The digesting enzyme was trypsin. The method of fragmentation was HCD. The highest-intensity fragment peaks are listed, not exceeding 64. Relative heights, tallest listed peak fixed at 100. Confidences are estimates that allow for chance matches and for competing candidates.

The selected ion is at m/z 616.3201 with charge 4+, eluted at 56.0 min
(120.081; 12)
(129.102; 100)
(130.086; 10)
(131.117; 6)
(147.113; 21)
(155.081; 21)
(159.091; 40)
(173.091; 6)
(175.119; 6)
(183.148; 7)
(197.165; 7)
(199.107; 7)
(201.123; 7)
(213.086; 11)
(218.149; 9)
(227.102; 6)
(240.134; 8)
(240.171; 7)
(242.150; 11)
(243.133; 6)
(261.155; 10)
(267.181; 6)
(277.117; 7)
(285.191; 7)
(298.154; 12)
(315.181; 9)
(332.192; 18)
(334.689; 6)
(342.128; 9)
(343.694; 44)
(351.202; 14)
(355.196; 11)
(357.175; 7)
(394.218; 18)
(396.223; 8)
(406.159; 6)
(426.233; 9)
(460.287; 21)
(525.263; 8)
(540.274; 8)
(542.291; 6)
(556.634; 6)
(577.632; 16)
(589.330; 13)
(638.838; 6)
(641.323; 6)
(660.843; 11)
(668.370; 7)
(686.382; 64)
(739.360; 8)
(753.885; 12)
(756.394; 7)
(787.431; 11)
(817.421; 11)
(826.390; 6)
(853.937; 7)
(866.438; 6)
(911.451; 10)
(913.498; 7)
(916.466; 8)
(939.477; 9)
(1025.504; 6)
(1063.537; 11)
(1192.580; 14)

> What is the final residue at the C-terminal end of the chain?
K (lysine).

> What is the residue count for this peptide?
Its length is 20 residues.

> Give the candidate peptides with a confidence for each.
* [+43.0058]-KLQEVDSLWKEFETPEKANK: firm

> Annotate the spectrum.
120.081 is imm(F), 129.102 is y1-H2O, 130.086 is y1-NH3, 147.113 is y1, 159.091 is imm(W), 199.107 is TP internal, 201.123 is SL internal, 227.102 is PE internal, 242.150 is LQ internal, 261.155 is y2, 267.181 is b2-H2O, 277.117 is EF internal, 285.191 is b2, 315.181 is WK internal, 332.192 is y3, 334.689 is y6-H2O^2, 343.694 is y6^2, 355.196 is PEK internal, 357.175 is QEV internal, 394.218 is y7^2, 396.223 is b3-NH3, 406.159 is EFE internal, 426.233 is PEKA internal, 460.287 is y4, 525.263 is b4-NH3, 540.274 is PEKAN internal, 542.291 is b4, 589.330 is y5, 660.843 is y11^2, 668.370 is y6-H2O, 686.382 is y6, 739.360 is b6-NH3, 753.885 is y12^2, 756.394 is b6, 787.431 is y7, 826.390 is b7-NH3, 853.937 is y14^2, 911.451 is y15^2, 916.466 is y8, 939.477 is b8-NH3, 1025.504 is y17^2, 1063.537 is y9, 1192.580 is y10

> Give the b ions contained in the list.
b2, b4 and b6.